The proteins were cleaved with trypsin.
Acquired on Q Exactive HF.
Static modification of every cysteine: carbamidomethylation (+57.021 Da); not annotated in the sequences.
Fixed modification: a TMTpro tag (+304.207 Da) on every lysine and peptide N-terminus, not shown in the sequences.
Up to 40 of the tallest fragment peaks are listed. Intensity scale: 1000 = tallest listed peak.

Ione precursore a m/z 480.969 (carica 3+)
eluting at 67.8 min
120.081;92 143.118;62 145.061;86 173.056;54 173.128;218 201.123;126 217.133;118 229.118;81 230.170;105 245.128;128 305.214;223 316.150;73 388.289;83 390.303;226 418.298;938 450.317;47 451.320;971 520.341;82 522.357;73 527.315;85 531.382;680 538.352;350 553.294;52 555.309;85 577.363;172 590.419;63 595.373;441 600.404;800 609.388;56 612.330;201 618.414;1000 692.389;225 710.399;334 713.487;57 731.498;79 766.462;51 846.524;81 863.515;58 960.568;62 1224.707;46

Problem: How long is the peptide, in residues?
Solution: Number of residues: 8.

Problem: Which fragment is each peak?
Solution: 451.320 = y1 +K, 538.352 = y2 +S, 595.373 = y3 +G, 710.399 = y4 +D, 418.298 = b1 +I, 531.382 = b2 +I, 618.414 = b3 +S, 731.498 = b4 +L, 846.524 = b5 +D, 520.341 = y2-H2O, 577.363 = y3-H2O, 692.389 = y4-H2O, 600.404 = b3-H2O, 713.487 = b4-H2O, 390.303 = a1, 590.419 = a3, 145.061 = int(GS), 173.056 = int(DG), 173.128 = int(IS-CO), 201.123 = int(IS), 229.118 = int(LD), 316.150 = int(SLD), 305.214 = cleaved tag

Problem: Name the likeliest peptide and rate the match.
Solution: IISLDGSK
Reliability: 0.99

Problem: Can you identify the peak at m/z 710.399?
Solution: What appears at m/z 710.399 is y4, namely the last 4 residues (DGSK), charge 1+.

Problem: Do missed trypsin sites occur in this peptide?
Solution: None present.

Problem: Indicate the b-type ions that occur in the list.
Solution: b1, b2, b3, b4 and b5.